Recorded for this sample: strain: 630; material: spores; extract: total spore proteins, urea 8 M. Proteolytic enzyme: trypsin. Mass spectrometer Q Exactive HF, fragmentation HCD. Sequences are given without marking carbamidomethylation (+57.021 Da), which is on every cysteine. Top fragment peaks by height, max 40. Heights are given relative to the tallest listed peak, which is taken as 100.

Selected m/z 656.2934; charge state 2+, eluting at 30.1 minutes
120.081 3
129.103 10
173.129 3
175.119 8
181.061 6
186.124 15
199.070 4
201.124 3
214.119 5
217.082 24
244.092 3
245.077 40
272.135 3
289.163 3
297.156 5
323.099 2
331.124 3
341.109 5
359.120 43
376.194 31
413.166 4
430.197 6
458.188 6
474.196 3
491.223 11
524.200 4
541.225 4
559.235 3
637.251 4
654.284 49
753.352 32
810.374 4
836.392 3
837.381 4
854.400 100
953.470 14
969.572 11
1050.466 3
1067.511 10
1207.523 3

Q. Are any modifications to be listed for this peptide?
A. No modifications to list.

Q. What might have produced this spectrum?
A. DENVTVYDSNR
Posterior probability: 99%

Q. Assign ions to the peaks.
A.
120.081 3 unknown
129.103 10 unknown
173.129 3 int VT-CO
175.119 8 y1
181.061 6 unknown
186.124 15 int NV-CO
199.070 4 unknown
201.124 3 int VT
214.119 5 int NV
217.082 24 a2
244.092 3 int EN
245.077 40 b2
272.135 3 y2-NH3
289.163 3 y2
297.156 5 unknown
323.099 2 unknown
331.124 3 a3
341.109 5 b3-H2O
359.120 43 b3
376.194 31 y3
413.166 4 unknown
430.197 6 a4
458.188 6 b4
474.196 3 y4-NH3
491.223 11 y4
524.200 4 unknown
541.225 4 b5-H2O
559.235 3 b5
637.251 4 unknown
654.284 49 y5
753.352 32 y6
810.374 4 unknown
836.392 3 y7-H2O
837.381 4 y7-NH3
854.400 100 y7
953.470 14 y8
969.572 11 unknown
1050.466 3 unknown
1067.511 10 y9
1207.523 3 unknown

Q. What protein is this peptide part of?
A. Glutamine--fructose-6-phosphate aminotransferase [isomerizing] (glmS, Q18CK9), residues 218 to 228.

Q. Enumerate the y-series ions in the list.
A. y1, y2, y3, y4, y5, y6, y7, y8 and y9.

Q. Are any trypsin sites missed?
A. None.

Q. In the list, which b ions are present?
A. b2, b3, b4 and b5.